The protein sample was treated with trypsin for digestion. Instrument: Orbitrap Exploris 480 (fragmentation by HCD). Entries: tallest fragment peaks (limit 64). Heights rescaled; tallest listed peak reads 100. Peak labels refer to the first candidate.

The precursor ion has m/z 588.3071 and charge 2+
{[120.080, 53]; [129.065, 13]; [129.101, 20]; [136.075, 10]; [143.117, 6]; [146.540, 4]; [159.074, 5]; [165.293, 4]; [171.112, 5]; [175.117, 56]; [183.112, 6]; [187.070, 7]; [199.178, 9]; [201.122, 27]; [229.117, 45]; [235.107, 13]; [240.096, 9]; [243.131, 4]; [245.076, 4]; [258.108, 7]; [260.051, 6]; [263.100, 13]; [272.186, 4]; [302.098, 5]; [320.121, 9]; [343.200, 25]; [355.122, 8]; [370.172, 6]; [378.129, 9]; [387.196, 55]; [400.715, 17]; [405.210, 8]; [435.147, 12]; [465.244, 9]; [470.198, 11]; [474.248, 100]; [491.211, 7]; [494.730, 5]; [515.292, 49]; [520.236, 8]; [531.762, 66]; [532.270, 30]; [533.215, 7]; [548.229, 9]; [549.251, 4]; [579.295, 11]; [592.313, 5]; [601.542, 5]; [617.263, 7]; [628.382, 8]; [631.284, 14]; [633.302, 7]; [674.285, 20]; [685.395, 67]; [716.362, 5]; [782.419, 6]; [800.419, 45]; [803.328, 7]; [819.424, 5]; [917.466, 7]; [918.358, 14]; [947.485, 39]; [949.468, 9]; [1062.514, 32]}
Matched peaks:
mz,ion
175.117,y1
387.196,y3
515.292,y4
628.382,y5
685.395,y6
343.200,y6(2+)
800.419,y7
400.715,y7(2+)
947.485,y8
474.248,y8(2+)
1062.514,y9
531.762,y9(2+)
229.117,b2
491.211,b4
548.229,b5
370.172,y3-NH3
782.419,y7-H2O
465.244,y8-H2O(2+)
201.122,a2
520.236,a5
579.295,prec-H2O(2+)
143.117,GI-CO internal
171.112,GI internal
235.107,DF-CO internal
263.100,DF internal
320.121,FDG internal
378.129,DFD internal
435.147,DFDG internal
120.080,immonium F
Suggested sequence: IDFDGIKPDR
Confidence: firm, 99%
Modifications: none; Theoretical neutral mass: 1174.5982 Da; Mass error: +1.2 ppm; Explained intensity: 73%; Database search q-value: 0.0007; Measured neutral mass: 1174.600 Da